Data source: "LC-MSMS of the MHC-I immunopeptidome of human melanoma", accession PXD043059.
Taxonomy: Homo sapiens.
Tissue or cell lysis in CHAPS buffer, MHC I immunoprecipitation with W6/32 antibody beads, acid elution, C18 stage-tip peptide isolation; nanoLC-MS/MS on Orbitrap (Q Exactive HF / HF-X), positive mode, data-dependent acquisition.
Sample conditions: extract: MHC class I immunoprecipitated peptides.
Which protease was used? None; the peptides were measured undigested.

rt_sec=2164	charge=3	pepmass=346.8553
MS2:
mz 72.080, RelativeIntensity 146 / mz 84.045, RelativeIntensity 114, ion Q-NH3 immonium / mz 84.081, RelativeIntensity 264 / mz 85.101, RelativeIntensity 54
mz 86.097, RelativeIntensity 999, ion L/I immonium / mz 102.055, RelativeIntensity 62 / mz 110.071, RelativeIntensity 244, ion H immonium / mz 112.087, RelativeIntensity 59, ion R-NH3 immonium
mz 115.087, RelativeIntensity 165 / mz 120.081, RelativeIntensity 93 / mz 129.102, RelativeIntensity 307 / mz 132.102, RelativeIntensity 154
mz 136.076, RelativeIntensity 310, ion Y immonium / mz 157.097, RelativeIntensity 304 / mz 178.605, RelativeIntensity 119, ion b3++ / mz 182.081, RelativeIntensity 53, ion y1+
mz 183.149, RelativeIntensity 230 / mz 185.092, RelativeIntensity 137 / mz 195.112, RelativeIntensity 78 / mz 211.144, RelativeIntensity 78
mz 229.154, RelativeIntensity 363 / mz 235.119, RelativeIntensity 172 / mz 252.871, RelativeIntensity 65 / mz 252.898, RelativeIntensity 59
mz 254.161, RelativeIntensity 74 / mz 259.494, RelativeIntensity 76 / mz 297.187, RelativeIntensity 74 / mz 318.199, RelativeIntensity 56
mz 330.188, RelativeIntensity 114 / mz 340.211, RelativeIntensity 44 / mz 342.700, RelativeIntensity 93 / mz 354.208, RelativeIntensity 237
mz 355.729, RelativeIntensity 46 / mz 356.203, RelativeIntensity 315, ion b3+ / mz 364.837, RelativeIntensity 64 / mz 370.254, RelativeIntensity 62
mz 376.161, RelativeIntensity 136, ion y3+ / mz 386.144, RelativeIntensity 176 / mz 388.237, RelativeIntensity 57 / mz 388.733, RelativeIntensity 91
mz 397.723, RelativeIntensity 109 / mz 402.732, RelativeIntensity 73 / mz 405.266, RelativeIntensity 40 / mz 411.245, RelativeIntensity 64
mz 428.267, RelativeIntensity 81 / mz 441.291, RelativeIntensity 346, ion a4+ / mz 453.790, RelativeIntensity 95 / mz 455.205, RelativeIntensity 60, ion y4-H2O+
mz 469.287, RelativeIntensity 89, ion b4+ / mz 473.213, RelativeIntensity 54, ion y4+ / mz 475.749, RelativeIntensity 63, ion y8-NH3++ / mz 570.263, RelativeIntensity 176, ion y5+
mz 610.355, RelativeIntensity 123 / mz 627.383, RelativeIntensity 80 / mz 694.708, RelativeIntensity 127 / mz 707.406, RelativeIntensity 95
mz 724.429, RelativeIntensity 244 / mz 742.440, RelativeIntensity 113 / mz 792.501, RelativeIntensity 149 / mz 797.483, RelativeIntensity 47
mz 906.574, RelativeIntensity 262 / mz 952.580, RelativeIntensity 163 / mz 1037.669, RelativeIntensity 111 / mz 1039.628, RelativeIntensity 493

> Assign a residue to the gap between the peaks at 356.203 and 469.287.
The interval measures 113.084 and matches leucine or isoleucine (L/I), residue mass 113.084.

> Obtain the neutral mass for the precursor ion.
With 1.00728 as the proton mass, (m/z − 1.00728) × 3 = 1037.544 Da.

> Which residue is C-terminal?
Tyrosine [Y].

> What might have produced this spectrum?
1) AQRLPPHGY, 0.99